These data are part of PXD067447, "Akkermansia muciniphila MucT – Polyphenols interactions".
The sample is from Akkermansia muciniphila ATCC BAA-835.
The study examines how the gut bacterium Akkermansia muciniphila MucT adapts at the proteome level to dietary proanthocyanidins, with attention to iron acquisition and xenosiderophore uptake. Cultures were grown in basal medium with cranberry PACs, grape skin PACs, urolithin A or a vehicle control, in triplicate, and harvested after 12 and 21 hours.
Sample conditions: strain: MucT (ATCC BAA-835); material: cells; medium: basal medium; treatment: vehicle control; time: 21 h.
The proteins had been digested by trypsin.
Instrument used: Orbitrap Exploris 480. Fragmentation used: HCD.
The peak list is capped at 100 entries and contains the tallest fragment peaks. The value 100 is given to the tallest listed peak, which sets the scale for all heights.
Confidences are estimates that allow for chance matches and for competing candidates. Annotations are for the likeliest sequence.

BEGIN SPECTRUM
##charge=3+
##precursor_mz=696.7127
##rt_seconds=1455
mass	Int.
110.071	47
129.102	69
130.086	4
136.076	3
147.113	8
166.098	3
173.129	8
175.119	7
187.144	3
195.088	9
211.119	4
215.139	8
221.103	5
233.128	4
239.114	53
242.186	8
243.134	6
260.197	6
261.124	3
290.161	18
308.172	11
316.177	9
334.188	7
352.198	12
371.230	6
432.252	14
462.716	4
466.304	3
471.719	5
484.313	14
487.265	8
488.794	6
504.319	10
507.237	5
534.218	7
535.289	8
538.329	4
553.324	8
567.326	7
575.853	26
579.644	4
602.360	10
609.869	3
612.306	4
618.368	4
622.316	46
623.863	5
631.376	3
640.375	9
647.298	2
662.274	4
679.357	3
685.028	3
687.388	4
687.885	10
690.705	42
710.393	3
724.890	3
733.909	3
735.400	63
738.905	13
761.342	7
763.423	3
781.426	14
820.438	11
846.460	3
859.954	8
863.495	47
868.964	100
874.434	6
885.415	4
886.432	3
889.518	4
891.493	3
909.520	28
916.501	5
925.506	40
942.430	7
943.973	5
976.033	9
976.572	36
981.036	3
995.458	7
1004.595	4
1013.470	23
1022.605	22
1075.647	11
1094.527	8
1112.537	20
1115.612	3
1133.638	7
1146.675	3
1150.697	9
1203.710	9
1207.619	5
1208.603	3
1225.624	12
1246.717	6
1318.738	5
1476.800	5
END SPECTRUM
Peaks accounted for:
- 175.119: y1+ +R
- 535.289: y5+
- 622.316: y6+ +S
- 735.400: y7+ +I
- 863.495: y8+ +K
- 432.252: y8++
- 976.572: y9+ +I
- 488.794: y9++
- 1075.647: y10+ +V
- 538.329: y10++
- 1146.675: y11+ +A
- 1203.710: y12+ +G
- 602.360: y12++
- 1318.738: y13+ +D
- 710.393: y14++ +T
- 1476.800: y15+ +G
- 738.905: y15++
- 820.438: y16++ +Y
- 868.964: y17++ +P
- 579.644: y17+++
- 925.506: y18++ +L
- 976.033: y19++ +T
- 239.114: b2+ +HT
- 352.198: b3+ +L
- 885.415: b8+
- 942.430: b9+ +G
- 471.719: b9++
- 1013.470: b10+ +A
- 507.237: b10++
- 1112.537: b11+ +V
- 1225.624: b12+ +I
- 733.909: b14++ +KI
- 846.460: y8-NH3+
- 859.954: y17-H2O++
- 916.501: y18-H2O++
- 221.103: b2-H2O+
- 334.188: b3-H2O+
- 462.716: b9-H2O++
- 995.458: b10-H2O+
- 1094.527: b11-H2O+
- 1207.619: b12-H2O+
- 211.119: a2+
- 690.705: precursor-H2O+++
- 187.144: int. TL-CO
- 215.139: int. TL
- 233.128: int. PY-CO
- 242.186: int. IK
- 261.124: int. PY
- 534.218: int. PYGTD
- 110.071: imm H
- 136.076: imm Y
Putative peptide: HTLPYGTDGAVIKISSTATR
ID confidence: 0.99
Modifications: none; Formula: C91H150N26O30; Calculated mass: 2087.1011 Da; Measured neutral mass: 2087.116 Da; Order not shown by the fragments: S16-T19
Further peaks fit a co-eluting peptide: LEKIKYNPFLK, charge 2, m/z 696.92; its peaks: y1+ 147.113, b2+ 243.134, y2+ 260.197, b3+ 371.230, b4+ 484.313, y4+ 504.319, y6+ 781.426, b7+ 889.518, y7+ 909.520, y8+ 1022.605, b9+ 1133.638, y9+ 1150.697, b10+ 1246.717